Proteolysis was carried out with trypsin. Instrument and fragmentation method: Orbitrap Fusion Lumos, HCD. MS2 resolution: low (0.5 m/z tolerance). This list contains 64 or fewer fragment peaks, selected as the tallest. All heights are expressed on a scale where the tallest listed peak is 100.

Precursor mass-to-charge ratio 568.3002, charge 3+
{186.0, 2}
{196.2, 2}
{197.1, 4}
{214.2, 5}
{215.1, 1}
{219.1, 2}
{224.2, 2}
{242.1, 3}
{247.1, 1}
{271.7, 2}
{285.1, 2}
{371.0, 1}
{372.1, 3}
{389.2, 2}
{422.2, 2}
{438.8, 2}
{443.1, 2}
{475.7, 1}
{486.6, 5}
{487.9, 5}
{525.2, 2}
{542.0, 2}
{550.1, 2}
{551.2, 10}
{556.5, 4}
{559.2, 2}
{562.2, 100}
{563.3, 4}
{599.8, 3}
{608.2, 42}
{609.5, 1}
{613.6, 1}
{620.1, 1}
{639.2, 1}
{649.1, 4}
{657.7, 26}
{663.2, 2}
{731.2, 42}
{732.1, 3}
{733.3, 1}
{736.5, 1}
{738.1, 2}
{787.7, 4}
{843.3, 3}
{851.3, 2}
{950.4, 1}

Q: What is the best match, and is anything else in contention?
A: QLFVNEESTIPNRR
Estimated confidence: 0.99

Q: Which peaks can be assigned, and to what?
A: b2 242.1; b3-NH3 372.1; y8 2+ 486.6; y9 2+ 551.2; parent-H2O 3+ 562.2; y10 2+ 608.2; y11 2+ 657.7; b6 or y12 2+ 731.2; y13 2+ 787.7

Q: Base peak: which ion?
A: The signal at m/z 562.2 is annotated parent-H2O 3+: the whole peptide after loss of water.

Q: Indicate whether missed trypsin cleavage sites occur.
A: Missed cleavage count: 1; located after R13.

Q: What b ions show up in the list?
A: b2.

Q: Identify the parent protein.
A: Polymeric immunoglobulin receptor (Pigr, O70570), residues 342 to 355.